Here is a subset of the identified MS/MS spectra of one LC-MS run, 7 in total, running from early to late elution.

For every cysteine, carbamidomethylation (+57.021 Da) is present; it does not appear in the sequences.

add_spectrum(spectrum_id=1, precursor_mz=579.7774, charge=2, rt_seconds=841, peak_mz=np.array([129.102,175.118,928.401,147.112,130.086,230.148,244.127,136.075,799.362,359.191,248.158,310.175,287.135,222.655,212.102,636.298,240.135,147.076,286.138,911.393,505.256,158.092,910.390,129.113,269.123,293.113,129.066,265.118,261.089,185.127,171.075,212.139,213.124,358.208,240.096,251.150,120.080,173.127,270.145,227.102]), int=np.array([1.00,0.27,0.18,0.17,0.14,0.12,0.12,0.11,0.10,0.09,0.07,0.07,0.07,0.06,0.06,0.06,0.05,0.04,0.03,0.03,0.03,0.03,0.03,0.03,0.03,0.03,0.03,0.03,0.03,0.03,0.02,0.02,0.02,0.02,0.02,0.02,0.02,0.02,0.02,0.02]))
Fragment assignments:
147.112 → y1
248.158 → y2
505.256 → y4
636.298 → y5
799.362 → y6
928.401 → y7
230.148 → b2
359.191 → b3
910.390 → b7
129.102 → y1-18
130.086 → y1-17
358.208 → y3-18
244.127 → y4-18^2+
212.139 → b2-18
213.124 → b2-17
136.075 → imm(Y)
911.393 → b7 M+1
Peptide candidates:
1) TKEYMEQTK selected as M+1 99%
Formula: C49H80N12O18S
Calculated monoisotopic mass: 1156.5434 Da
Explained intensity: 70%
Neutral mass: 1157.540 Da (M+1 peak)

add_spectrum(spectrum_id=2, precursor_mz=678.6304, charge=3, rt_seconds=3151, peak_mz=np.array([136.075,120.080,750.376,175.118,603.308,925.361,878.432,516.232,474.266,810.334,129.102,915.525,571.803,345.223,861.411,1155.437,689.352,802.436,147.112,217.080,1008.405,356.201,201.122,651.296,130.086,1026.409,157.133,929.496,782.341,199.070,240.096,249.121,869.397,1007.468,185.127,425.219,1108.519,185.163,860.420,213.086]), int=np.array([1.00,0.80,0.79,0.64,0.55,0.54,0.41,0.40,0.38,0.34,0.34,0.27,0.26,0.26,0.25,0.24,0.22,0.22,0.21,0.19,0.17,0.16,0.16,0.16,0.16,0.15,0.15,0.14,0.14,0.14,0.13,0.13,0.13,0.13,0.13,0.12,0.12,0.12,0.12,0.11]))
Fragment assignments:
175.118 → y1
345.223 → y3
474.266 → y4
603.308 → y5
750.376 → y6
878.432 → y7
1007.468 → y8
1108.519 → y9
356.201 → b3
516.232 → b4
810.334 → b6
925.361 → b7
1026.409 → b8
1155.437 → b9
860.420 → y7-18
861.411 → y7-17
1008.405 → b8-18
782.341 → a6
199.070 → DT-18 internal
217.080 → DT internal
120.080 → imm(F)
136.075 → imm(Y)
Peptide candidates:
1) RAQCYMDTEQFEEAVR selected as M+1 99%
Formula: C84H129N25O30S2
Calculated monoisotopic mass: 2031.8779 Da
Explained intensity: 71%
Neutral mass: 2032.869 Da (M+1 peak)

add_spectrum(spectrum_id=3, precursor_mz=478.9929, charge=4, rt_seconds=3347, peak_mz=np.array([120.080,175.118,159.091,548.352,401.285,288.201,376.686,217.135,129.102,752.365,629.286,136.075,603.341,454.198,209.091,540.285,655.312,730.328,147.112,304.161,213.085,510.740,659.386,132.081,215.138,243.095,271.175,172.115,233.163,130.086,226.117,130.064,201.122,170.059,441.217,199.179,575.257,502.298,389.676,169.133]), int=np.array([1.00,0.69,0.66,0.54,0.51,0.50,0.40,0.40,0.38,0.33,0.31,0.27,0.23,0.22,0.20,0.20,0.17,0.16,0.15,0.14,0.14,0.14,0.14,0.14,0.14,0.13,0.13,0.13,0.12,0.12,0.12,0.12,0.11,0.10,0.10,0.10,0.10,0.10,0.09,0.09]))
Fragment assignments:
175.118 → y1
288.201 → y2
401.285 → y3
548.352 → y4
389.676 → b7^2+
454.198 → b8^2+
510.740 → b9^2+
575.257 → b10^2+
271.175 → y2-17
659.386 → y5-17
226.117 → b2-17
502.298 → QFIL internal
120.080 → imm(F)
Peptide candidates:
1) NKDDAPHELESQFILR selected as M+1 98%
Formula: C83H130N24O28
Calculated monoisotopic mass: 1910.9486 Da
Explained intensity: 43%
Neutral mass: 1911.942 Da (M+1 peak)

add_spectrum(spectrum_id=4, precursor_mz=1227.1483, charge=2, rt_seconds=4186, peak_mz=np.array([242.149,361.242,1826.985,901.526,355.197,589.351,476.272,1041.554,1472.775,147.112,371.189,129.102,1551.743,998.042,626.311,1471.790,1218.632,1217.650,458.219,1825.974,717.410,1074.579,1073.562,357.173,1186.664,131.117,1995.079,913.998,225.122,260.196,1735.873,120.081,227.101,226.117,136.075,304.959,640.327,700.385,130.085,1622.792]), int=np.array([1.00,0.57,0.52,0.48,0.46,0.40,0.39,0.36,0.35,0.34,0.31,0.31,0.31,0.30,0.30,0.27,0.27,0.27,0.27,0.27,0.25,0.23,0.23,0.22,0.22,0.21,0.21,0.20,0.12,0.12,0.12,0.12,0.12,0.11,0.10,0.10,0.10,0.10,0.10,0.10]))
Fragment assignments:
147.112 → y1
260.196 → y2
361.242 → y3
476.272 → y4
589.351 → y5
717.410 → y6
901.526 → y8
1186.664 → y11
1471.790 → y14
1825.974 → y17
242.149 → b2
371.189 → b3
458.219 → b4
626.311 → b6
129.102 → y1-18
130.085 → y1-17
700.385 → y6-17
225.122 → b2-17
227.101 → PE internal
355.197 → PEK internal
357.173 → QLD internal
640.327 → PEKGEV internal
1826.985 → y17 M+1
Peptide candidates:
1) LQESPAPEKGEVLGDALQLDTLK selected as M+2 99%
Formula: C107H179N27O38
Calculated monoisotopic mass: 2450.2904 Da
Explained intensity: 67%
Neutral mass: 2452.282 Da (M+2 peak)

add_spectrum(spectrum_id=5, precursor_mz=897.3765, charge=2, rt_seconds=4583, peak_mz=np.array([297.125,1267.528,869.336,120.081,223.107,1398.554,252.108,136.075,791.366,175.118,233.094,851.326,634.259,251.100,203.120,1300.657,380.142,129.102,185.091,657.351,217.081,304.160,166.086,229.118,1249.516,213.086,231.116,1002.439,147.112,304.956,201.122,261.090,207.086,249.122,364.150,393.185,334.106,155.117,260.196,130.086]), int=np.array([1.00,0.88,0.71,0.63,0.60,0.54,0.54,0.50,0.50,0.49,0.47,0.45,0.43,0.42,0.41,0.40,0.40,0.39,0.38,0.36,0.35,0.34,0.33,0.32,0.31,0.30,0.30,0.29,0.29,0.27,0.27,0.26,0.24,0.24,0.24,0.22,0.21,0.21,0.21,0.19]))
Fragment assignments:
166.086 → y1
297.125 → y2
261.090 → b2
869.336 → b8
1267.528 → b12
634.259 → b12^2+
1398.554 → b13
851.326 → b8-18
1249.516 → b12-18
233.094 → a2
334.106 → SDM internal
393.185 → PSHA internal
120.081 → imm(F)
Peptide candidates:
1) EMTDPSHAPVSDMVMF 90%
Formula: C76H116N18O26S3
Calculated monoisotopic mass: 1792.7470 Da
Explained intensity: 41%
Neutral mass: 1792.738 Da

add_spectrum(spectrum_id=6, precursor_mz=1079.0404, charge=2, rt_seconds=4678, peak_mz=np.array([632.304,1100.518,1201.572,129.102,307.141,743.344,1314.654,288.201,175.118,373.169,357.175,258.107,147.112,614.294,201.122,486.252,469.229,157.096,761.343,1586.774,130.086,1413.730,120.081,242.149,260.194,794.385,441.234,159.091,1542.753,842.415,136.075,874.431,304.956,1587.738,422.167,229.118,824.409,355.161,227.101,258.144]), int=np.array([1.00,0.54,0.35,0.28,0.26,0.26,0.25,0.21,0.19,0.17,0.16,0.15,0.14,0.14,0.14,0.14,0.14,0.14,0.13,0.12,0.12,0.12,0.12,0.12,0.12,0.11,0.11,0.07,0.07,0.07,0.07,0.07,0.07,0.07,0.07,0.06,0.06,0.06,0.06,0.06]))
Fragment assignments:
147.112 → y1
307.141 → y2
422.167 → y3
632.304 → y5
761.343 → y6
874.431 → y7
1100.518 → y9
1201.572 → y10
1314.654 → y11
1413.730 → y12
1542.753 → y13
157.096 → b2
258.144 → b3
373.169 → b4
486.252 → b5
743.344 → b7
842.415 → b8
130.086 → y1-17
614.294 → y5-18
355.161 → b4-18
824.409 → b8-18
129.102 → a2
201.122 → VT internal
227.101 → PE internal
229.118 → DL internal
242.149 → LQ internal
258.107 → QE internal
357.175 → DLQ internal
441.234 → ITPE internal
469.229 → PEIE internal
Peptide candidates:
1) GVTDLQEVITPEIEPLDCK selected as M+1 99%
Formula: C93H154N22O34S
Calculated monoisotopic mass: 2155.0719 Da
Explained intensity: 83%
Neutral mass: 2156.066 Da (M+1 peak)

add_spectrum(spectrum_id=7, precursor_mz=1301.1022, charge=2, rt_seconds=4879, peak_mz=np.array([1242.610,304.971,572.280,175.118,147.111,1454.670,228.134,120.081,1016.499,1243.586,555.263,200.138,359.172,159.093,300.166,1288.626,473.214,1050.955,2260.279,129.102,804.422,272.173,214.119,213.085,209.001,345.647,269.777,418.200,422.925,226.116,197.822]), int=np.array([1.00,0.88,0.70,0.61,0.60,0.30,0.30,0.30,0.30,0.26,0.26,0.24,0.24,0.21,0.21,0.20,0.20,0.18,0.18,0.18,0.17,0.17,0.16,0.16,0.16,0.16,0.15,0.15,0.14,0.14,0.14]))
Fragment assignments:
147.111 → y1
804.422 → y7
1016.499 → y9
1454.670 → y13
228.134 → b2
359.172 → b3
473.214 → b4
572.280 → b5
129.102 → y1-18
200.138 → a2
213.085 → PD internal
Peptide candidates:
1) NLMNVLMNESPDPEPDCDVLAVK selected as M+1 90%
Formula: C109H178N28O39S3
Calculated monoisotopic mass: 2599.1968 Da
Explained intensity: 37%
Neutral mass: 2600.190 Da (M+1 peak)

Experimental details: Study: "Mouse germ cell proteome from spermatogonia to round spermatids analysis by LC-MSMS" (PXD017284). The specimen is from Mus musculus. Recorded for this sample: material: male germ cells; fraction: fraction 1. Enzyme: trypsin. Instrument: Q Exactive HF; fragmentation: HCD.